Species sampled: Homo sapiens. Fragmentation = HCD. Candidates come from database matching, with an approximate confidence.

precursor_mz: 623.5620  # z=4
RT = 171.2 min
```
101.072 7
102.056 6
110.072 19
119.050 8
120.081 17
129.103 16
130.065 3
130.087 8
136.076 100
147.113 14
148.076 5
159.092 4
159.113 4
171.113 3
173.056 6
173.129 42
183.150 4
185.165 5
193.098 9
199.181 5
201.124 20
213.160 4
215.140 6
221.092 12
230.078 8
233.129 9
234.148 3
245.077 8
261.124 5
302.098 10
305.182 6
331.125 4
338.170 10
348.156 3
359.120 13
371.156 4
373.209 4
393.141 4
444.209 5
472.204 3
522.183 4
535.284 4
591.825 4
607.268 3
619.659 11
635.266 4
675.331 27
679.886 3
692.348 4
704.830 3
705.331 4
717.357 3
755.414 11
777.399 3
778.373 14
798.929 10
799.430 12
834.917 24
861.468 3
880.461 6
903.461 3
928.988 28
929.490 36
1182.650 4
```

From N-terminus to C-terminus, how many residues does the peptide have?
Its length is 23 residues.

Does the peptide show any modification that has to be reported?
No, nothing to report.

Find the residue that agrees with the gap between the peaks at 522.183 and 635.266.
Taking the difference yields 113.083, in agreement with leucine or isoleucine (L/I), residue mass 113.084.

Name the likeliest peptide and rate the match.
YGGDEIPYSPFRIHALPTGDASK - 99%

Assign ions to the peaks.
immonium Y 136.076, y17++ isotope 929.490, y17++ 928.988, y7 675.331, immonium H 110.072, immonium F 120.081, y1-H2O 129.103, y1 147.113, int GGDE 359.120, b2 221.092, y15++ isotope 799.430, y14++ 755.414, y17+++ 619.659, y7++ 338.170, y15++ 798.929, int GDE 302.098, int PY-CO 233.129, a2 193.098, int GGD 230.078, int DE 245.077, y1-NH3 130.087, immonium E 102.056, y16++ 880.461, y3 305.182, int GD 173.056, int PY 261.124, b5 522.183, int PTGD 371.156, b4 393.141, int GDAS 331.125, b6 635.266, y2 234.148, int PYS 348.156

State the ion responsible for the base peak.
m/z 136.076 is identified as immonium Y, representing the immonium ion of tyrosine.

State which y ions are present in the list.
y1, y2, y3, y7, y14, y15, y16 and y17.

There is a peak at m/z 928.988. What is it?
m/z 928.988, ion y17++, the last 17 residues (PYSPFRIHALPTGDASK), charge 2+.